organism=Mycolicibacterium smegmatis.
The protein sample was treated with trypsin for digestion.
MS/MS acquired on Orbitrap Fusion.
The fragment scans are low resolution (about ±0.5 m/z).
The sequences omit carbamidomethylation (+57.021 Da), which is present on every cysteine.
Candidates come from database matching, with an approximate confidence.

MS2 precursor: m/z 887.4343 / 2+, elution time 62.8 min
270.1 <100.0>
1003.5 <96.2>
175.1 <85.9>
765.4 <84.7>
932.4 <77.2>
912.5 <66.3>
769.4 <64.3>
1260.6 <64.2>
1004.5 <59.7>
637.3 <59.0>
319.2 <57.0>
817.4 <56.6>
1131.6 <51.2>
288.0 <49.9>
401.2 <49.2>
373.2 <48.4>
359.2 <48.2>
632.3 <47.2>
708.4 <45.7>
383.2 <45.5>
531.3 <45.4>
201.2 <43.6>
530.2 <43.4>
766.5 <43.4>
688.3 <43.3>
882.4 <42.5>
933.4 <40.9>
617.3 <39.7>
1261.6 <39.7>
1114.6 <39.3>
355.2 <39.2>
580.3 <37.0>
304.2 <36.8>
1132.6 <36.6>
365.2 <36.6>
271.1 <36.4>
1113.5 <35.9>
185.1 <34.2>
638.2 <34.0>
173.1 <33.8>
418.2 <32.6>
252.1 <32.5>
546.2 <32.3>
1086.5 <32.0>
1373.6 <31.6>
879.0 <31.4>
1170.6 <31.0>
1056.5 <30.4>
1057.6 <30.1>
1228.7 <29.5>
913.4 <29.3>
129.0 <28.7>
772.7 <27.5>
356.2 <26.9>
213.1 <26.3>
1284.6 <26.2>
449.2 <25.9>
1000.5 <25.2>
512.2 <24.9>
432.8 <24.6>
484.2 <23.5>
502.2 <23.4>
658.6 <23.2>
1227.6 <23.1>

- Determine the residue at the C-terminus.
  R, that is, arginine.

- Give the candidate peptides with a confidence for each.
  LSSILEQADEAAQNER (near certain)

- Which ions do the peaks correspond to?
  173.1 a_2, 175.1 y_1, 201.2 b_2, 270.1 b_3-H2O, 288.0 b_3, 304.2 y_2, 383.2 b_4-H2O, 401.2 b_4, 418.2 y_3, 502.2 y_9++, 546.2 y_4, 617.3 y_5, 688.3 y_6, 817.4 y_7, 932.4 y_8, 933.4 y_8 isotope, 1003.5 y_9, 1004.5 y_9 isotope, 1086.5 b_10, 1131.6 y_10, 1132.6 y_10 isotope, 1228.7 b_12, 1260.6 y_11, 1261.6 y_11 isotope, 1373.6 y_12

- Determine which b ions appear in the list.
  b2, b3, b4, b10 and b12.

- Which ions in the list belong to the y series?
  y1, y2, y3, y4, y5, y6, y7, y8, y9, y10, y11 and y12.

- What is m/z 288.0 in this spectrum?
  The annotation at m/z 288.0 is b_3, which stands for the first 3 residues (LSS), charge 1+.